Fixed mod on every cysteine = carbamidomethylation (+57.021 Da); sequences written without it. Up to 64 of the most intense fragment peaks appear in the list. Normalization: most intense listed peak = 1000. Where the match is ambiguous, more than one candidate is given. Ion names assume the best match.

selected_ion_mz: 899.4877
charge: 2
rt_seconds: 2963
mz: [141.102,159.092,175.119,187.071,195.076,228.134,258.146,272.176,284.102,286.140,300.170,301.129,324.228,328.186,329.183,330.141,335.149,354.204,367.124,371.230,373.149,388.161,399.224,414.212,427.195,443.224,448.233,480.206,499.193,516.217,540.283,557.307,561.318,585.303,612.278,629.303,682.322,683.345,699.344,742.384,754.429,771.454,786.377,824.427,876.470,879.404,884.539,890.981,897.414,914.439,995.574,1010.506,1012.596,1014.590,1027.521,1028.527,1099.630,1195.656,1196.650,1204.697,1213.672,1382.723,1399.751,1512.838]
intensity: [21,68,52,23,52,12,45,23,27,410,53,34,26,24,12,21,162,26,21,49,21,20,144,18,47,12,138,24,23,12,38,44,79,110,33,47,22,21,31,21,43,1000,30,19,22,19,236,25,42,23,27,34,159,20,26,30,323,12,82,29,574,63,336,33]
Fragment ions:
y1: 175.119
y2: 335.149
y3: 448.233
y4: 561.318
y6: 771.454
y7: 884.539
y8: 1012.596
y9: 1099.630
y10: 1213.672
y11: 1399.751
y12: 1512.838
b2: 187.071
b3: 286.140
b4: 399.224
b5: 585.303
b6: 699.344
b7: 786.377
b8: 914.439
b9: 1027.521
y6-NH3: 754.429
y8-NH3: 995.574
y10-H2O: 1195.656
y10-NH3: 1196.650
y11-NH3: 1382.723
b6-NH3: 682.322
b8-NH3: 897.414
a3: 258.146
a4: 371.230
a5: 557.307
precursor-NH3²⁺: 890.981
int(LW-CO): 272.176
int(LW): 300.170
int(WN): 301.129
int(IPL): 324.228
int(DVL): 328.186
int(SQI): 329.183
int(NSQ): 330.141
int(WNS): 388.161
int(LWN): 414.212
int(NSQI): 443.224
int(WNSQ): 516.217
imm W: 159.092
b9 13C: 1028.527
Best candidate: ADVLWNSQIPLLICR - 0.99
Elemental formula: C81H132N22O22S; Matched intensity: 89%; Measured neutral mass: 1796.961 Da; Order taken from the database: A1-D2, P10-L11

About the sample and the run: The biological source of the sample is Homo sapiens. Fragment ions were generated by HCD.